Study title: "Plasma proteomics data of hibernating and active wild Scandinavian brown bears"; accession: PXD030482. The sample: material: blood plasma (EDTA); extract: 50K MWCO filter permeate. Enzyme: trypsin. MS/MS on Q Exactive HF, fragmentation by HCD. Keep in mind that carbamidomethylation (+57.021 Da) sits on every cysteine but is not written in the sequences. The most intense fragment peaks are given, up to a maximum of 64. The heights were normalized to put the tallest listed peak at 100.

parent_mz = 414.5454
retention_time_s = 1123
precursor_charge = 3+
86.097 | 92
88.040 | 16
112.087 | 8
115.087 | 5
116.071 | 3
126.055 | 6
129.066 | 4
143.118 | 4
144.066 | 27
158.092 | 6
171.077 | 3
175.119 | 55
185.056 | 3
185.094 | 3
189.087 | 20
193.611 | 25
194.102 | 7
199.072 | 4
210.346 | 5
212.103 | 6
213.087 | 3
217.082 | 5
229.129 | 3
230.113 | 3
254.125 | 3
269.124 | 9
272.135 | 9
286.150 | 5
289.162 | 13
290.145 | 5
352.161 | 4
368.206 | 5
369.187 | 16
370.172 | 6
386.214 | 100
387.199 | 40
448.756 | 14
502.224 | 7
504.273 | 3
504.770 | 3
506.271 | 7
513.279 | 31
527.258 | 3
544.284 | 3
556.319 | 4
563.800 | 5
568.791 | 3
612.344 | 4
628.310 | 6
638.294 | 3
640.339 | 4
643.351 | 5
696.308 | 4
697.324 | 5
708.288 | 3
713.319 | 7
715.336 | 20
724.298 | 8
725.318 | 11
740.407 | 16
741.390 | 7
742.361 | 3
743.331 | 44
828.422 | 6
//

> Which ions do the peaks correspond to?
86.10 → immonium L/I
88.04 → a1
112.09 → immonium R-NH3
158.09 → y1-NH3
175.12 → y1
189.09 → a2
193.61 → y3++
199.07 → b2-H2O
212.10 → int PN
217.08 → b2
272.14 → y2-NH3
286.15 → int ER
289.16 → y2
368.21 → y3-H2O
369.19 → y3-NH3
386.21 → y3
387.20 → int TER
448.76 → y8++
502.22 → b4
504.27 → y9-H2O++
504.77 → y9-NH3++
513.28 → y9++
556.32 → y5
563.80 → y10++
643.35 → y6
715.34 → a7
725.32 → b7-H2O
740.41 → y7
743.33 → b7

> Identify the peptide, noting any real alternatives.
1. DTERPSGIPNR (confident, 99%)

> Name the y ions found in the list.
y1, y2, y3, y5, y6, y7, y8, y9 and y10.

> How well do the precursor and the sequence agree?
Calculated m/z 414.5459 implies an error of -1.3 ppm.